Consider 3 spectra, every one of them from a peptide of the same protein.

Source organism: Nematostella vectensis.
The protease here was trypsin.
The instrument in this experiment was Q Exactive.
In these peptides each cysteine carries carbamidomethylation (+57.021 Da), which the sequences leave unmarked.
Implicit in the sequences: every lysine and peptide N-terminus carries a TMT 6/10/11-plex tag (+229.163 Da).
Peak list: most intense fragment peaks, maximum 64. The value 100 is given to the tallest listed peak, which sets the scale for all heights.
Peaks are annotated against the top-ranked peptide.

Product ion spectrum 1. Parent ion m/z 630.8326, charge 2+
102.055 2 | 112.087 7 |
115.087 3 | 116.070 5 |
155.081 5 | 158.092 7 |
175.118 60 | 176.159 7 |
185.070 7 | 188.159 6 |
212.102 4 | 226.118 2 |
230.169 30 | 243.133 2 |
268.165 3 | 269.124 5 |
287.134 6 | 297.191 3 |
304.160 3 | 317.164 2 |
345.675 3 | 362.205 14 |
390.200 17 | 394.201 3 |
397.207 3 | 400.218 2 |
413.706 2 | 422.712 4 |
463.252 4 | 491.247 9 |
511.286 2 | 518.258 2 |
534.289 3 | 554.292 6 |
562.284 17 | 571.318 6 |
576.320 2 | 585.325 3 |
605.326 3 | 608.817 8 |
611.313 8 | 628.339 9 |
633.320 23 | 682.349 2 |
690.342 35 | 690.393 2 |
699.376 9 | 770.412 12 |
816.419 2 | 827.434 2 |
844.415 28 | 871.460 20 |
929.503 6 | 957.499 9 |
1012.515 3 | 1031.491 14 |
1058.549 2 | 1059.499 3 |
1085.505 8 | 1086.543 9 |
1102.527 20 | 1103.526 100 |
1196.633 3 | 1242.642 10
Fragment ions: y1 +R (175.118), y2 +E (304.160), y5 +PGL (571.318), y6 +G (628.339), y7 +A (699.376), y8 +A (770.412), y9 +T (871.460), b1 +C (390.200), b2 +T (491.247), b3 +A (562.284), b4 +A (633.320), b5 +G (690.342), b7 +PG (844.415), b8 +L (957.499), b9 +E (1086.543), y1-NH3 (158.092), y2-NH3 (287.134), y3-NH3 (400.218), y5-NH3 (554.292), y6-NH3 (611.313), y7-NH3 (682.349), a1 (362.205), a2 (463.252), a3 (534.289), a4 (605.326), a7 (816.419), a8 (929.503), a9 (1058.549), int(GP) (155.081), int(GPG) (212.102), int(AGP) (226.118), int(LE) (243.133), int(PGL) (268.165), int(PGLE) (397.207), immonium E (102.055), immonium R-NH3 (112.087), tag ion (230.169)
Peptide call: CTAAGPGLER
How sure: near certain, 99%

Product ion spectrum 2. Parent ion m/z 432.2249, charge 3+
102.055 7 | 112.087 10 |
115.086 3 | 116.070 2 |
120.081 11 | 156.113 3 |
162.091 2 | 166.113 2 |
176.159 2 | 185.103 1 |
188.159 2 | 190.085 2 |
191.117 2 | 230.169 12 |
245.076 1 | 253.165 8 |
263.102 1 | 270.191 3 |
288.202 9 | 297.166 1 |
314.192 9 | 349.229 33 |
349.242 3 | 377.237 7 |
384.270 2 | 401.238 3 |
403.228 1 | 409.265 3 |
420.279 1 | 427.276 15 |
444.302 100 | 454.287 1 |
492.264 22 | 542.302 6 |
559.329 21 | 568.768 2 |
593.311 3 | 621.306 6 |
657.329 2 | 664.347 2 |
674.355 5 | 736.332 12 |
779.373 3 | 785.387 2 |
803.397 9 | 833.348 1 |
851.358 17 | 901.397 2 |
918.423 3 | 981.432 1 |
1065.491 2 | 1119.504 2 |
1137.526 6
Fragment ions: y2^2+ +RR (166.113), y3 +L (444.302), y4 +D (559.329), y5 +D (674.355), y6 +E (803.397), y7 +D (918.423), b1 +F (377.237), b2 +D (492.264), b3 +E (621.306), b4 +D (736.332), b5 +D (851.358), y2-NH3 (314.192), y3-NH3 (427.276), y4-NH3 (542.302), y5-NH3 (657.329), y6-H2O (785.387), y7-NH3 (901.397), b5-H2O (833.348), a1 (349.242), a3 (593.311), int(DE) (245.076), int(LR) (270.191), immonium E (102.055), immonium R-NH3 (112.087), immonium F (120.081), tag ion (230.169)
Peptide call: FDEDDLRR
How sure: near certain, 99%

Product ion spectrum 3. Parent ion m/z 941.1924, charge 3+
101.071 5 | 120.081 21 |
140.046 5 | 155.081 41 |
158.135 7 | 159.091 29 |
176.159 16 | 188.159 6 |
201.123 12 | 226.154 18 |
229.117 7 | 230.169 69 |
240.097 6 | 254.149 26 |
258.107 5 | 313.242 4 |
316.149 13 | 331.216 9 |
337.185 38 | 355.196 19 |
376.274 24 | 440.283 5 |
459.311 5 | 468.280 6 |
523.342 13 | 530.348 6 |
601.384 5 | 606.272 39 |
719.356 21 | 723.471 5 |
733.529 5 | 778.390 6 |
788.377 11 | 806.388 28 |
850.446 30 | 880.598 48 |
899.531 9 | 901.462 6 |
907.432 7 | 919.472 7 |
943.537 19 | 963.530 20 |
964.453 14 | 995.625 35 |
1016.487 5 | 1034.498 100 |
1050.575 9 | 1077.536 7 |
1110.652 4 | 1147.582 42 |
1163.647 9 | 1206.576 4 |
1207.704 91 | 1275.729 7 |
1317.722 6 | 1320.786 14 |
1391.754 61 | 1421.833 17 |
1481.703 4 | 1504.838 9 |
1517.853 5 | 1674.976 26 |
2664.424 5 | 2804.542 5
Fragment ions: y1 +K (376.274), y2 +K (733.529), y3 +F (880.598), y4 +D (995.625), y5 +D (1110.652), y6 +P (1207.704), y7 +L (1320.786), y8 +T (1421.833), y11 +PGV (1674.976), b1 +T (331.216), b3 +CD (606.272), b4 +L (719.356), b5 +S (806.388), b6 +L (919.472), b7 +D (1034.498), b8 +I (1147.582), y13-NH3^2+ (943.537), b5-H2O (788.377), b6-H2O (901.462), b7-H2O (1016.487), a5 (778.390), int(PG) (155.081), int(LS) (201.123), int(DL) (229.117), int(PGV) (254.149), int(DLS) (316.149), int(PGVT) (355.196), int(PGVTL) (468.280), immonium F (120.081), tag ion (230.169)
Peptide call: TCDLSLDIPGVTLPDDFKK
How sure: near certain, 99%

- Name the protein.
  Calponin-homology (CH) domain-containing protein (NEMVEDRAFT_v1g239614, A7RNL3).